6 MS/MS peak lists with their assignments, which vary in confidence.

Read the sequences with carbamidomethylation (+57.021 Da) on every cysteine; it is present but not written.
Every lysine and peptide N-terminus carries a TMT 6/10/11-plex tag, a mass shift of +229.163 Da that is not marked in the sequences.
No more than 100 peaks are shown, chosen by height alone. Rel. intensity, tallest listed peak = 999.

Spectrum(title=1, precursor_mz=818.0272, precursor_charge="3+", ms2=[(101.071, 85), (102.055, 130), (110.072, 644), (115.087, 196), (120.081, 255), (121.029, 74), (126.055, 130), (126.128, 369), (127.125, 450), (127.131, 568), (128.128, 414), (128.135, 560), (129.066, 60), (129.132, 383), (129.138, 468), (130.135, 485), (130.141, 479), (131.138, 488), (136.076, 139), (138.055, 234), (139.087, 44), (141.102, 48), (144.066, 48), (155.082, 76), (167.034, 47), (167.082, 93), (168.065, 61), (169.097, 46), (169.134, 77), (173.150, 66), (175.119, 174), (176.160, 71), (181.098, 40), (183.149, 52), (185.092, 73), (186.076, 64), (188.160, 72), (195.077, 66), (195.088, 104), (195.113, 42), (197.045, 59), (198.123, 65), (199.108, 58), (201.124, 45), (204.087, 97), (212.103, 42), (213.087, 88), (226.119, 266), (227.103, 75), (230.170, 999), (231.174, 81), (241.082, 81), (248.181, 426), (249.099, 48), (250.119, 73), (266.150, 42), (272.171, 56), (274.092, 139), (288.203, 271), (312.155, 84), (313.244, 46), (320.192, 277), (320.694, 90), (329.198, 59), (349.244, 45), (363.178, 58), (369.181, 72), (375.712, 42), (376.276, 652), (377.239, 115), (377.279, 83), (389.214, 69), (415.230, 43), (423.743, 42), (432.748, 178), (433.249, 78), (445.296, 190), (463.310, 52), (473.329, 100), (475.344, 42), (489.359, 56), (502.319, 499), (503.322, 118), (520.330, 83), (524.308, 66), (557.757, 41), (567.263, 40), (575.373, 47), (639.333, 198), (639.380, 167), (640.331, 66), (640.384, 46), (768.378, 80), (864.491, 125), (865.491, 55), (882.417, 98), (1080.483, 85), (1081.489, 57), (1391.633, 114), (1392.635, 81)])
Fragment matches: 376.276: y1 +K, 369.181: y4(2+) +HGS[Phospho], 377.239: b1 +F, 524.308: b2 +F, 639.333: b3 +D, 768.378: b4 +E, 882.417: b5 +N, 445.296: y2-H3PO4, 502.319: y3-H3PO4, 639.380: y4-H3PO4, 320.192: y4-H3PO4(2+), 864.491: y6-H3PO4, 432.748: y6-H3PO4(2+), 1080.483: b7-H3PO4, 1391.633: b10-H3PO4, 349.244: a1, 312.155: int PVD, 363.178: int PQH, 101.071: imm. Q, 102.055: imm. E, 110.072: imm. H, 120.081: imm. F, 230.170: cleaved tag, 126.128: tag reporter, 127.125: tag reporter, 127.131: tag reporter, 128.128: tag reporter, 128.135: tag reporter, 129.132: tag reporter, 129.138: tag reporter, 130.135: tag reporter, 130.141: tag reporter, 131.138: tag reporter, 231.174: cleaved tag 13C, 320.694: y4-H3PO4(2+) 13C, 377.279: y1 13C, 433.249: y6-H3PO4(2+) 13C, 503.322: y3-H3PO4 13C, 640.331: b3 13C, 640.384: y4-H3PO4 13C, 865.491: y6-H3PO4 13C, 1081.489: b7-H3PO4 13C, 1392.635: b10-H3PO4 13C
Assignment: FFDENES[Phospho]PVDPQHGS[Phospho]K as its M+1 isotope
Chance of being right: 0.99
Theoretical neutral mass: 2450.0598 Da
Share of listed intensity explained: 68%
Source protein: Protein GOLM2 (GOLM2, Q6P4E1)

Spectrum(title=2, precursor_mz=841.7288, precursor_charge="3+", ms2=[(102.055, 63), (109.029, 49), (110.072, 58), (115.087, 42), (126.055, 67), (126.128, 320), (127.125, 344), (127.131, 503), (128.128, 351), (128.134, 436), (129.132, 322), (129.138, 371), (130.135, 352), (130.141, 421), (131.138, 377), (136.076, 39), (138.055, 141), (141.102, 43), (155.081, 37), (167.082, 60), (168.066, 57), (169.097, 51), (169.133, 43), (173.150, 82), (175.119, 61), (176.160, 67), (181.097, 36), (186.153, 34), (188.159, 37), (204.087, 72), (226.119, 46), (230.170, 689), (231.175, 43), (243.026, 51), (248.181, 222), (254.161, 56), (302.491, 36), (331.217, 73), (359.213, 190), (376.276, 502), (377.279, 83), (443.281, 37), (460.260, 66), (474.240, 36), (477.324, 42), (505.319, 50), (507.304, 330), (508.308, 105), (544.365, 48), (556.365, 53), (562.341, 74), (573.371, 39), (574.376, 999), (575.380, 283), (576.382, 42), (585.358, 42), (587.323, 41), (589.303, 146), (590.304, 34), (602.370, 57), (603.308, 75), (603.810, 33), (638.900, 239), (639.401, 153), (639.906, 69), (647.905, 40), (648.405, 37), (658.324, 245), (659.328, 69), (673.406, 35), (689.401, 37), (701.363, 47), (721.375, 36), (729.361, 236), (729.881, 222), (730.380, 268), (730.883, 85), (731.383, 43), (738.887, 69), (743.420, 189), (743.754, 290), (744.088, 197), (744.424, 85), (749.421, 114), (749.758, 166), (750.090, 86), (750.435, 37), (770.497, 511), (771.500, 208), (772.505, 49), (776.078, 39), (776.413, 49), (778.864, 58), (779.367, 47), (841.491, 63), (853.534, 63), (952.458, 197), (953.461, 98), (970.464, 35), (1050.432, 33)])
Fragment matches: none made
Assignment: not identified

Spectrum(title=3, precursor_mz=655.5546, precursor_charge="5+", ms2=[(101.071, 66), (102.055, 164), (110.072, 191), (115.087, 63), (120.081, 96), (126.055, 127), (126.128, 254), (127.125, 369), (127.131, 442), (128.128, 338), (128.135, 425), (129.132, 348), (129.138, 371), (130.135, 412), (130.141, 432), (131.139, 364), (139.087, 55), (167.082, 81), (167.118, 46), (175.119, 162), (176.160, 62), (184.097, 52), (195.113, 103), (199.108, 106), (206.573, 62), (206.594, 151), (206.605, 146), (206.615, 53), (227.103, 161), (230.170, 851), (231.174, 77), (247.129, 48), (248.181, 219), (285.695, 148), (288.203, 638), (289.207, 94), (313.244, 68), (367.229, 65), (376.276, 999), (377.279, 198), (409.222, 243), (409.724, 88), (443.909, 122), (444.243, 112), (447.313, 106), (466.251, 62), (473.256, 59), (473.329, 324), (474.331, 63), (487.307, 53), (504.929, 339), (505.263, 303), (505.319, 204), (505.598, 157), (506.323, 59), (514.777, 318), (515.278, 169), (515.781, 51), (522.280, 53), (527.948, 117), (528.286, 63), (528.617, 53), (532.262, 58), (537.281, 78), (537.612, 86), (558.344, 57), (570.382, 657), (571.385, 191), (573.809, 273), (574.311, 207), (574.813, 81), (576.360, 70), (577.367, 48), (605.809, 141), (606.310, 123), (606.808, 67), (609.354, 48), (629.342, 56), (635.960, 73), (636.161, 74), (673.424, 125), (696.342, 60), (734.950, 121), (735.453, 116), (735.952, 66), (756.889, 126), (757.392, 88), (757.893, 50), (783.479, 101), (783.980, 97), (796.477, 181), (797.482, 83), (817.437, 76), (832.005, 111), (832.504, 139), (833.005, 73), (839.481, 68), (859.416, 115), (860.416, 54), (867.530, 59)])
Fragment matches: 376.276: y1 +K, 473.329: y2 +P, 570.382: y3 +P, 285.695: y3(2+), 796.477: y5 +PE, 734.950: y9(2+), 783.479: y10(2+) +P, 832.005: y11(2+) +P, 817.437: b6, 409.222: b6(2+), 473.256: b7(2+) +Q, 443.909: b10(3+) +LRD, 756.889: b12-H3PO4(2+), 673.424: int PAFK, 867.530: int PPPAFK, 101.071: imm. Q, 102.055: imm. E, 120.081: imm. F, 230.170: cleaved tag, 126.128: tag reporter, 127.125: tag reporter, 127.131: tag reporter, 128.128: tag reporter, 128.135: tag reporter, 129.132: tag reporter, 129.138: tag reporter, 130.135: tag reporter, 130.141: tag reporter, 131.139: tag reporter, 231.174: cleaved tag 13C, 377.279: y1 13C, 409.724: b6(2+) 13C, 444.243: b10(3+) 13C, 474.331: y2 13C, 571.385: y3 13C, 735.453: y9(2+) 13C, 735.952: y9(2+) 13C2, 757.392: b12-H3PO4(2+) 13C, 757.893: b12-H3PO4(2+) 13C2, 783.980: y10(2+) 13C, 797.482: y5 13C, 832.504: y11(2+) 13C, 833.005: y11(2+) 13C2
Assignment: RAASSDQLRDNS[Phospho]PPPAFKPEPPK as its M+1 isotope
Chance of being right: 0.99
Theoretical neutral mass: 3271.7323 Da
Share of listed intensity explained: 59%
Source protein: Tight junction protein 2 (TJP2, Q9UDY2)

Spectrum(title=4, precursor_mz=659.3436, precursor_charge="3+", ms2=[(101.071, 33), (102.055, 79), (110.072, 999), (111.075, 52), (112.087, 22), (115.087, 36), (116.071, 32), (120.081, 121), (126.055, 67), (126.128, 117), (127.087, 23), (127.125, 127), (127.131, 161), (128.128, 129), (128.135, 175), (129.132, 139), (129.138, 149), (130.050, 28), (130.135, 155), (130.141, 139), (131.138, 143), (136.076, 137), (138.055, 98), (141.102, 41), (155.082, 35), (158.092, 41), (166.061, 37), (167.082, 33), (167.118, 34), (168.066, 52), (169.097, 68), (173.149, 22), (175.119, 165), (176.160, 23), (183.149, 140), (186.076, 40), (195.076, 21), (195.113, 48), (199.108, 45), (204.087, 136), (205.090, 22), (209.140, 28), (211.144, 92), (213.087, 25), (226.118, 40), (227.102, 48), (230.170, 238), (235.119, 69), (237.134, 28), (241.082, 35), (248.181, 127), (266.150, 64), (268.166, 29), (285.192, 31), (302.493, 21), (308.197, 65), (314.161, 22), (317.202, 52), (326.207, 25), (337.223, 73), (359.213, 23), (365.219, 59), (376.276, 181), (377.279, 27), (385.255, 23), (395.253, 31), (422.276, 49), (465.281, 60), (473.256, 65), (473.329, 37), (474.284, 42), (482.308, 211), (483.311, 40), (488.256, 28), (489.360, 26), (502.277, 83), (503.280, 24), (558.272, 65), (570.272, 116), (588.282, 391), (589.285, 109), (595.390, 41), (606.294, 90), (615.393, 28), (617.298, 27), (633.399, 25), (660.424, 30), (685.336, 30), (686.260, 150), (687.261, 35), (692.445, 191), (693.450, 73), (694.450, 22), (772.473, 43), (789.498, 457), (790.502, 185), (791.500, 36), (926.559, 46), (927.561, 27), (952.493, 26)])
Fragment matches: 175.119: y1 +R, 385.255: y3 +PL, 482.308: y4 +P, 595.390: y5 +L, 692.445: y6 +P, 789.498: y7 +P, 395.253: y7(2+), 926.559: y8 +H, 317.202: b1 +S, 686.260: b4 +SS[Phospho]D, 158.092: y1-NH3, 465.281: y4-NH3, 772.473: y7-NH3, 473.256: b3-H3PO4, 588.282: b4-H3PO4, 685.336: b5-H3PO4, 952.493: b8-H3PO4, 141.102: int PA-CO, 167.118: int PP-CO, 169.097: int PA, 183.149: int PL-CO, 195.113: int PP, 209.140: int VH-CO, 211.144: int PL, 213.087: int DP, 235.119: int HP, 237.134: int VH, 266.150: int PPA, 268.166: int PAV, 308.197: int PPL, 365.219: int PPAV, 502.277: int PPAVH, 615.393: int PPLPPL, 110.072: imm. H, 112.087: imm. R-NH3, 230.170: cleaved tag, 126.128: tag reporter, 127.125: tag reporter, 127.131: tag reporter, 128.128: tag reporter, 128.135: tag reporter, 129.132: tag reporter, 129.138: tag reporter, 130.135: tag reporter, 130.141: tag reporter, 131.138: tag reporter, 111.075: imm. H 13C, 483.311: y4 13C, 503.280: int PPAVH 13C, 589.285: b4-H3PO4 13C, 687.261: b4 13C, 693.450: y6 13C, 694.450: y6 13C2, 790.502: y7 13C, 791.500: y7 13C2, 927.561: y8 13C
Assignment: SSS[Phospho]DPPAVHPPLPPLR
Chance of being right: 0.95
Theoretical neutral mass: 1975.0131 Da
Share of listed intensity explained: 73%
Source protein: Arf-GAP with SH3 domain, ANK repeat and PH domain-containing protein 2 (ASAP2, O43150)

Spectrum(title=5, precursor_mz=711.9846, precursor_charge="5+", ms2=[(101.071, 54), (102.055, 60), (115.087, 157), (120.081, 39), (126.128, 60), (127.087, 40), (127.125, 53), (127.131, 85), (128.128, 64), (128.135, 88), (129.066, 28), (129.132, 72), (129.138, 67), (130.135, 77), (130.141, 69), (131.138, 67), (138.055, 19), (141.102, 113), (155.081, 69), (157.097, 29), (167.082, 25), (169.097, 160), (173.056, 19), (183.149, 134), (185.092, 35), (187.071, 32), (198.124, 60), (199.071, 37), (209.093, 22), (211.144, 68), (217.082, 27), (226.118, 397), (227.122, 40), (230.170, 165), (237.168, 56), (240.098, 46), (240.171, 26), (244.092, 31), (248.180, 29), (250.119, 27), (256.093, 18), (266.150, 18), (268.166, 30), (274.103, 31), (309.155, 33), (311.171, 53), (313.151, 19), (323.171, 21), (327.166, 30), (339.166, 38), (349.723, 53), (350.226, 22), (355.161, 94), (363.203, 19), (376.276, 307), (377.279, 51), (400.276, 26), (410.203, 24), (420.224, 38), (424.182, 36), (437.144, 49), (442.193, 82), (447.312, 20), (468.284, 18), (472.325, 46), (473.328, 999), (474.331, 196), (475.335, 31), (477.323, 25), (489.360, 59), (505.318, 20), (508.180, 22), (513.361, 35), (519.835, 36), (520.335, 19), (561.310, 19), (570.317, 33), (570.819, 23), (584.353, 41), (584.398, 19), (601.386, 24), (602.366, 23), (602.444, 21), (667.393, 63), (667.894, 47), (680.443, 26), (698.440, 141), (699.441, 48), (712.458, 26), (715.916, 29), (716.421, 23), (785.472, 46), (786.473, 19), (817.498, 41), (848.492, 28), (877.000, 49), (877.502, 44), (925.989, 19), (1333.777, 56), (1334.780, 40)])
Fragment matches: none made
Assignment: unknown

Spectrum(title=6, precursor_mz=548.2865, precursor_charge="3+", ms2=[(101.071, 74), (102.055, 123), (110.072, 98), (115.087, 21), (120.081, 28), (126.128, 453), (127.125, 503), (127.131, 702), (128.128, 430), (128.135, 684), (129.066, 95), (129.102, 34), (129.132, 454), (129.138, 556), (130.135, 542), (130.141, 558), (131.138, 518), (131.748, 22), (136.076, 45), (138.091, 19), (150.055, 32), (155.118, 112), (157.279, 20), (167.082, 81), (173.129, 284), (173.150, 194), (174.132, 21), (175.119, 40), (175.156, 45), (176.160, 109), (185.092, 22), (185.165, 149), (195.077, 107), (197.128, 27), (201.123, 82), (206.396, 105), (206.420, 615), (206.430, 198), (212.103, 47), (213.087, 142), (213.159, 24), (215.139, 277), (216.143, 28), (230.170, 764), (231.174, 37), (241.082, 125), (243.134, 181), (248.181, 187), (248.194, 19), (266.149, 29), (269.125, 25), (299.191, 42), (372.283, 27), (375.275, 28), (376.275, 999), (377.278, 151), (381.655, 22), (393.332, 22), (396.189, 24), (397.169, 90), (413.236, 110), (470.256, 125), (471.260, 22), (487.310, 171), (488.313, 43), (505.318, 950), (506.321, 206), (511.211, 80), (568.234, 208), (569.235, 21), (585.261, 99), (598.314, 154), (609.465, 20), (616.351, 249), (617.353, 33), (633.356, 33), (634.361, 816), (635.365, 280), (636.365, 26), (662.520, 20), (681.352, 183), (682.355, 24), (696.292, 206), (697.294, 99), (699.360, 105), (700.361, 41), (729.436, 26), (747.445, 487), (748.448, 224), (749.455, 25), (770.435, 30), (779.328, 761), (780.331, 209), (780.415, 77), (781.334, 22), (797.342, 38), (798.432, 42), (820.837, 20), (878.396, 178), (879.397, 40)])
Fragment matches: 376.275: y1 +K, 505.318: y2 +E, 634.361: y3 +E, 747.445: y4 +I, 397.169: b1 +S[Phospho], 511.211: b2 +N, 568.234: b3 +G, 696.292: b4 +Q, 797.342: b5 +T, 487.310: y2-H2O, 616.351: y3-H2O, 729.436: y4-H2O, 413.236: b2-H3PO4, 470.256: b3-H3PO4, 598.314: b4-H3PO4, 699.360: b5-H3PO4, 779.328: b5-H2O, 798.432: b6-H3PO4, 878.396: b6-H2O, 173.129: int TV-CO, 185.165: int VI-CO, 201.123: int TV, 213.159: int VI, 215.139: int IE-CO, 243.134: int IE, 101.071: imm. Q, 102.055: imm. E, 230.170: cleaved tag, 126.128: tag reporter, 127.125: tag reporter, 127.131: tag reporter, 128.128: tag reporter, 128.135: tag reporter, 129.132: tag reporter, 129.138: tag reporter, 130.135: tag reporter, 130.141: tag reporter, 131.138: tag reporter, 174.132: int TV-CO 13C, 216.143: int IE-CO 13C, 231.174: cleaved tag 13C, 377.278: y1 13C, 471.260: b3-H3PO4 13C, 488.313: y2-H2O 13C, 506.321: y2 13C, 569.235: b3 13C, 617.353: y3-H2O 13C, 635.365: y3 13C, 636.365: y3 13C2, 697.294: b4 13C, 700.361: b5-H3PO4 13C, 748.448: y4 13C, 749.455: y4 13C2, 780.331: b5-H2O 13C, 781.334: b5-H2O 13C2, 879.397: b6-H2O 13C
Assignment: S[Phospho]NGQTVIEEK
Chance of being right: 0.99
Theoretical neutral mass: 1641.8381 Da
Share of listed intensity explained: 82%

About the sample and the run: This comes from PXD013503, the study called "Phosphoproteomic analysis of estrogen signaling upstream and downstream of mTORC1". The sample is from Homo sapiens. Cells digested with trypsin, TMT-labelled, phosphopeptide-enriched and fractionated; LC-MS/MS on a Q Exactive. Note that the instrument was Q Exactive.